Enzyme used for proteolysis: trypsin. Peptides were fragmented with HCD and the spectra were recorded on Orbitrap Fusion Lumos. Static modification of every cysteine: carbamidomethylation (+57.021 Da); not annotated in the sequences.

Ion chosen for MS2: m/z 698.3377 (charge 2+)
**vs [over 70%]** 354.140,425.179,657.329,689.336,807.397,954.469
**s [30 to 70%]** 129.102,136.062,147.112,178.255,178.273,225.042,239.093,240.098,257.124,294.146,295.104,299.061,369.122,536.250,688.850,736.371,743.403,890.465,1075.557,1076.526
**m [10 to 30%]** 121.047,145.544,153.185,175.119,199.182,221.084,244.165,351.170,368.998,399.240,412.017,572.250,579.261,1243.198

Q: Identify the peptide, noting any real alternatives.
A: QQNAFATVNAGM[Oxidation]K
Probability: 99%
Could also be: n/a

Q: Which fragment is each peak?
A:
129.102,y(1)-H2O
147.112,y(1)
240.098,b(2)-NH3
257.124,b(2)
294.146,y(2)
351.170,y(3)
354.140,b(3)-NH3
425.179,b(4)-NH3
536.250,y(5)
572.250,b(5)-NH3
689.336,prec-H2O^2
736.371,y(7)
743.403,y(8)-CH4SO
807.397,y(8)
890.465,y(9)-CH4SO
954.469,y(9)
1075.557,y(11)-CH4SO

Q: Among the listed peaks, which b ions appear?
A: b2.